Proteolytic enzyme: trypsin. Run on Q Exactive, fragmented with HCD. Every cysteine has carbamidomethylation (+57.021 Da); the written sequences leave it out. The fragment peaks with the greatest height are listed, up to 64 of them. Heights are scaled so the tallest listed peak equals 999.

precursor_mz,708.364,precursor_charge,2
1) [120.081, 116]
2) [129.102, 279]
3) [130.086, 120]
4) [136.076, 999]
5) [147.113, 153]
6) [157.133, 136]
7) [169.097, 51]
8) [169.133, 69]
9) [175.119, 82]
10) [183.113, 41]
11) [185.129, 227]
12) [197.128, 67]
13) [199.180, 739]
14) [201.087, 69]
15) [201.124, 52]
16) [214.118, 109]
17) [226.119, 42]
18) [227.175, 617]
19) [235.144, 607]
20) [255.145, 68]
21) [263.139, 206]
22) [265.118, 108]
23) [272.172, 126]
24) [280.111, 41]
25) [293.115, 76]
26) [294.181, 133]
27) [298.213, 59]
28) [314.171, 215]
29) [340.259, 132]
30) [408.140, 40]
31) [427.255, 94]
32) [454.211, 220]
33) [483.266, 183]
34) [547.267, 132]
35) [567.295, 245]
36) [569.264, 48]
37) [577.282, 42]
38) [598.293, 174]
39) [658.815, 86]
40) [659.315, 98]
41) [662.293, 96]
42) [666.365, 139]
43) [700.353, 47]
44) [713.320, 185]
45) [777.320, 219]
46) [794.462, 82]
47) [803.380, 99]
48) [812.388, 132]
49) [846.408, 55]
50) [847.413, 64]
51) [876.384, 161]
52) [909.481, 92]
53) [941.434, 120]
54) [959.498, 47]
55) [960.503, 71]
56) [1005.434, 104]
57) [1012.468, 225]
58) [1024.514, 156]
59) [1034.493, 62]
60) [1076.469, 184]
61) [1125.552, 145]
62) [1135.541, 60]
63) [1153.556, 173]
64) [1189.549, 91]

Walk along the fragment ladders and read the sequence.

The precursor at m/z 708.364, charge 2+, has a neutral mass of 1414.713 Da.

y ladder as read from the C-terminus, with water plus a proton (19.018) as the base:
y1 175.119: +156.101 = R
y2 272.172: +97.053 = P
y4 547.267: +275.095 = possibly M(+15.99) + Q (order not shown)
y5 662.293: +115.026 = D
y6 777.320: +115.027 = a mass that would fit D
y7 876.384: +99.064 = V
y8 1005.434: +129.050 = E
y9 1076.469: +71.035 = A
y10 1189.549: +113.080 = L/I
Whole peptide (MH+) minus the last y ion: 226.17 = a mass that would fit L/I + L/I

The b ladder begins at 1.007 (a proton) and is read from the N-terminus:
b2 227.175: +226.168 = a mass that would fit L/I + L/I
b3 340.259: +113.084 = L/I

Together the steps give [226.168]LAEV[115.027]D[275.095]PR, with each open stretch written as its mass. L = Leu or Ile.

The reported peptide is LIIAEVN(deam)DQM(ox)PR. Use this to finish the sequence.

226.168 Da is LI, whose residues add up to 226.168.
115.027 Da is N(deam), whose residues add up to 115.027.
275.095 Da is QM(ox), whose residues add up to 275.094.
Peptide mass: 1414.713 Da (calculated).

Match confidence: confident
Peaks accounted for: 175.12 (y(1)) | 272.17 (y(2)) | 547.27 (y(4)) | 662.29 (y(5)) | 777.32 (y(6)) | 876.38 (y(7)) | 1005.43 (y(8)) | 1076.47 (y(9)) | 1189.55 (y(10)) | 227.18 (b(2)) | 340.26 (b(3)) | 255.15 (y(2)-17) | 483.27 (y(4)-64) | 598.29 (y(5)-64) | 713.32 (y(6)-64) | 812.39 (y(7)-64) | 941.43 (y(8)-64) | 1012.47 (y(9)-64) | 1125.55 (y(10)-64) | 199.18 (a(2)) | 298.21 (internal IIA) | 314.17 (internal IAE) | 427.26 (internal IIAE)